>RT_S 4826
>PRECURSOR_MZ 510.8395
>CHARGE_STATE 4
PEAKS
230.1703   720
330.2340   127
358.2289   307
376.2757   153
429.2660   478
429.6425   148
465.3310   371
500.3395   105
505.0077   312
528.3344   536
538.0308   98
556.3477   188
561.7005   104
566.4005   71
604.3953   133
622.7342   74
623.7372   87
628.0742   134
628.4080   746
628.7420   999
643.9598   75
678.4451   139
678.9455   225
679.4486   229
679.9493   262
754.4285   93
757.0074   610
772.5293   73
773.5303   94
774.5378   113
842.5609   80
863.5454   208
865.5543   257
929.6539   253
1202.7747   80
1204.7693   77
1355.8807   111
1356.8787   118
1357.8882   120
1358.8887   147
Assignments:
- 230.17: tag ion
- 757.01: y7++
- 528.33: b3
- 429.27: b2
- 465.33: y4++
- 505.01: y7+++
- 358.23: b1
- 929.65: y4
- 556.35: b6++
- 376.28: y1
- 429.64: y5+++
- 330.23: a1
- 500.34: a3
- 538.03: y8+++
- 754.43: b5
- 643.96: y5++
Proposed peptide: [+229.1629]-QAVPEK[+229.1629]PVK[+229.1629]K[+229.1629]
Match probability: 0.99
Alternatives: nothing close
PTMs: a TMT 6/10/11-plex tag on the N-terminus, a TMT 6/10/11-plex tag on K6, a TMT 6/10/11-plex tag on K9 and a TMT 6/10/11-plex tag on K10 | Chemical formula: C83[13C]16H170N18[15N]4O22 | Monoisotopic mass: 2039.3278 Da | Backbone bonds with an ion: 6 of 9 | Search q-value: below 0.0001 | Species: Mus musculus

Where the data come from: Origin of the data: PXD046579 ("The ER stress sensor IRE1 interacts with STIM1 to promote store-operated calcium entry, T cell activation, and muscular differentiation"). This sample is of Mus musculus origin. Sample details: strain: mouse embryonic fibroblasts; material: cells; medium: 25 mM glucose medium; extract: Fe-NTA phosphopeptide enrichment; mixed genotypes: IRE1 knockout and IRE1 knockout with IRE1-HA re-expression. The digest was prepared with trypsin. Recorded with HCD fragmentation (instrument: Orbitrap Fusion Lumos).